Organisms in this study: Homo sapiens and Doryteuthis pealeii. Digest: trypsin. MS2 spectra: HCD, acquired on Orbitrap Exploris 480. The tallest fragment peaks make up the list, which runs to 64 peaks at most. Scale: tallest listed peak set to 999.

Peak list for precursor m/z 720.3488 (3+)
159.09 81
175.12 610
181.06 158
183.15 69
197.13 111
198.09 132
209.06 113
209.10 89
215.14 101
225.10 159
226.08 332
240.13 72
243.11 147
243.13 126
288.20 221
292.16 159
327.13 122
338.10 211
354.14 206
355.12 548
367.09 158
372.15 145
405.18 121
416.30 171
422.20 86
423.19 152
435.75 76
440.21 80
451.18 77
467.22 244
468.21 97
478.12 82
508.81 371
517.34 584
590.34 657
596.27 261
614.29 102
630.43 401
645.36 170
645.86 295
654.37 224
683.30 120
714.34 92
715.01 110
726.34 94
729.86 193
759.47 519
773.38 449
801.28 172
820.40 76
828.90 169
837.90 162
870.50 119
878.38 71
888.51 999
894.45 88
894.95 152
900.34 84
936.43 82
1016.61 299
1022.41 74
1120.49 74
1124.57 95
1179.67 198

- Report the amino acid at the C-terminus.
  Arginine [R].

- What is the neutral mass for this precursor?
  2158.025 Da, obtained as 3 × (m/z − 1.00728).

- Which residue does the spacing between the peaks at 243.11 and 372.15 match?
  The observed gap, 129.04, agrees with the residue mass of glutamate (E), 129.04.

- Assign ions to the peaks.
  y1 175.12, y2 288.20, y3 416.30, y4 517.34, y5 630.43, y6 759.47, y7 888.51, y8 1016.61, y8²⁺ 508.81, y9 1179.67, y9²⁺ 590.34, y10²⁺ 654.37, y11²⁺ 729.86, y12²⁺ 773.38, y13²⁺ 837.90, y14²⁺ 894.45, b2 243.11, b3 372.15, b15²⁺ 936.43, y7-H2O 870.50, y7-H2O²⁺ 435.75, y10-H2O²⁺ 645.36, y10-NH3²⁺ 645.86, y13-H2O²⁺ 828.90, b2-H2O 225.10, b2-NH3 226.08, b3-H2O 354.14, b3-NH3 355.12, b4-H2O 467.22, b4-NH3 468.21, b5-H2O 596.27, b6-H2O 683.30, precursor-H2O³⁺ 714.34, internal-IT-H2O 197.13, internal-IT 215.14, internal-EL 243.13, internal-YK 292.16, internal-SC(triox)Q 367.09, y14²⁺ iso1 894.95

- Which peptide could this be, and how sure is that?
    QNELESC(triox)QYKEEITKLR	high, 90%

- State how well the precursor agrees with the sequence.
  Error +1.6 ppm vs. calculated m/z 720.3477.

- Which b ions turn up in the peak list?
  b2, b3 and b15.

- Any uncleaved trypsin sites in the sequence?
  The sequence shows 2: after K10 and K15.